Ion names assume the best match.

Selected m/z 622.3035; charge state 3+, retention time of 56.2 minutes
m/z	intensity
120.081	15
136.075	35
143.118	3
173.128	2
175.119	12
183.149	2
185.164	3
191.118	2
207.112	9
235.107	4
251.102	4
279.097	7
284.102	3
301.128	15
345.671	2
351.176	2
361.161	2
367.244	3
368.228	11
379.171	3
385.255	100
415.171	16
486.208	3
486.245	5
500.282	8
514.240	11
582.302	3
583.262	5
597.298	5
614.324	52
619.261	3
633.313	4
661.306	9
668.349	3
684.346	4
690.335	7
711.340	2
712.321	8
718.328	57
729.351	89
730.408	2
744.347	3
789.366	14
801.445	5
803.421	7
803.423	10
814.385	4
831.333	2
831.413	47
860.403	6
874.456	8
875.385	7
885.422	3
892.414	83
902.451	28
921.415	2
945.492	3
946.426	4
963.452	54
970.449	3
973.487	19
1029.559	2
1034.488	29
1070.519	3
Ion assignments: y1 175.119; y3 385.255; y4 500.282; y5 614.324; y6 729.351; y7 892.414; y8 963.452; y9 1034.488; b2 301.128; b3 415.171; b4 514.240; b5 661.306; b6 718.328; b7 831.413; b8 902.451; b9 973.487; y3-18 367.244; y3-17 368.228; y5-17 597.298; y6-18 711.340; y6-17 712.321; y7-17 875.385; y8-17 946.426; b7-17 814.385; b8-17 885.422; a4 486.245; a5 633.313; a6 690.335; a7 803.421; a8 874.456; a9 945.492; int. AY-28 207.112; int. AY 235.107; int. YD-28 251.102; int. YD 279.097; int. HNV 351.176; imm. F 120.081; imm. Y 136.075
Best match: YHNVFGIAAYDNDPLR
Conf.: 99%
PTMs: none; Molecular formula: C85H121N23O25; Theoretical neutral mass: 1863.8904 Da; Precursor error: -0.9 ppm; Observed mass: 1863.889 Da; Residues whose order the peaks leave open: Y1-H2, P14-L15

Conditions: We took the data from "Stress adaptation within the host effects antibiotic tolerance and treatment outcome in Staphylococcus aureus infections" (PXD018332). The sample under study is from Staphylococcus aureus. Digested with trypsin. The experiment used Q Exactive as its mass spectrometer.